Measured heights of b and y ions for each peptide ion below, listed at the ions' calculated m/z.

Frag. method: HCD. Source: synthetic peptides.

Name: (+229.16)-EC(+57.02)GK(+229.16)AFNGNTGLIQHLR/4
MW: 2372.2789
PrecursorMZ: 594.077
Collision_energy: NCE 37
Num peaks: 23
175.119 89 y1
213.135 7 y3²⁺
288.203 28 y2
333.706 4 y5²⁺
359.213 21 b1
408.227 22 y11³⁺
425.262 46 y3
467.265 89 b4²⁺
502.784 100 b5²⁺
553.320 78 y4
576.318 52 b6²⁺
633.339 59 b7²⁺
661.850 50 b8²⁺
666.405 88 y5
672.365 5 y16³⁺
718.871 60 b9²⁺
769.395 11 b10²⁺
779.489 23 y6
797.906 35 b11²⁺
836.510 46 y7
854.448 5 b12²⁺
933.523 4 b4
937.558 13 y8

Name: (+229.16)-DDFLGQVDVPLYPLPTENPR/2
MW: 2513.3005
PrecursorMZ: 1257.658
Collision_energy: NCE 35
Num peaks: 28
175.119 7 y1
272.172 21 y2
345.197 22 b1
386.215 17 y3
460.224 93 b2
515.257 3 y4
607.292 51 b3
616.305 3 y5
713.358 28 y6
720.377 40 b4
777.398 24 b5
826.442 3 y7
905.457 49 b6
923.495 54 y8
1004.525 21 b7
1086.558 14 y9
1119.552 100 b8
1199.642 5 y10
1218.620 44 b9
1296.695 64 y11
1315.673 2 b10
1395.763 39 y12
1428.757 6 b11
1510.790 13 y13
1591.821 5 b12
1609.858 7 y14
1737.917 1 y15
1801.957 5 b14

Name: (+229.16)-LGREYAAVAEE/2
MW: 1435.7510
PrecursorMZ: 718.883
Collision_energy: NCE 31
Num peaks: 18
148.060 10 y1
277.103 8 y2
343.254 5 b1
348.140 9 y3
424.745 4 b5²⁺
447.209 2 y4
460.264 9 b6²⁺
495.782 30 b7²⁺
545.316 61 b8²⁺
556.377 2 b3
580.835 64 b9²⁺
645.356 100 b10²⁺
685.419 2 b4
919.520 2 b6
990.557 7 b7
1089.625 9 b8
1094.511 2 y10
1160.662 5 b9

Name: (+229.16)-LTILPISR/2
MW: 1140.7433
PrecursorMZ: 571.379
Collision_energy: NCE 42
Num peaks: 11
175.119 99 y1
262.151 16 y2
343.254 100 b1
444.302 57 b2
472.288 34 y4
585.372 12 y5
670.470 72 b4
698.456 8 y6
767.523 3 b5
799.504 26 y7
880.607 3 b6

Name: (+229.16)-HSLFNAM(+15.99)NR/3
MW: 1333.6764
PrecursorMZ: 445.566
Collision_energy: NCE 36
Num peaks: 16
175.119 16 y1
184.118 17 b1²⁺
227.634 23 b2²⁺
254.121 2 y4²⁺
284.176 5 b3²⁺
289.162 10 y2
357.710 2 b4²⁺
367.229 62 b1
436.197 6 y3
454.261 100 b2
507.234 13 y4
567.345 36 b3
621.277 18 y5
714.414 5 b4
768.346 6 y6
828.457 2 b5

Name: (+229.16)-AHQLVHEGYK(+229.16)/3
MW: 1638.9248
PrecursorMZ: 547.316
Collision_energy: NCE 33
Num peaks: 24
270.173 2 y2²⁺
283.666 71 b3²⁺
301.207 6 b1
340.208 63 b4²⁺
376.276 21 y1
389.742 20 b5²⁺
431.735 69 y5²⁺
438.266 19 b2
458.272 39 b6²⁺
481.269 10 y6²⁺
522.793 30 b7²⁺
537.811 3 y7²⁺
539.339 18 y2
551.304 15 b8²⁺
566.325 34 b3
596.361 100 y3
632.835 4 b9²⁺
670.370 4 y9²⁺
679.409 49 b4
725.403 81 y4
778.477 80 b5
862.462 43 y5
961.530 5 y6
1074.615 3 y7

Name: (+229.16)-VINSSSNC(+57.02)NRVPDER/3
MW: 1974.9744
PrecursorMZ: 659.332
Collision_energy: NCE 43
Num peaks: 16
175.119 36 y1
258.624 1 y4²⁺
304.162 100 y2
329.239 21 b1
419.188 2 y3
442.323 11 b2
516.241 11 y4
556.366 9 b3
615.310 4 y5
643.398 5 b4
681.343 4 b10²⁺
730.430 3 b5
817.462 2 b6
824.379 1 y14²⁺
836.917 8 b13²⁺
931.505 2 b7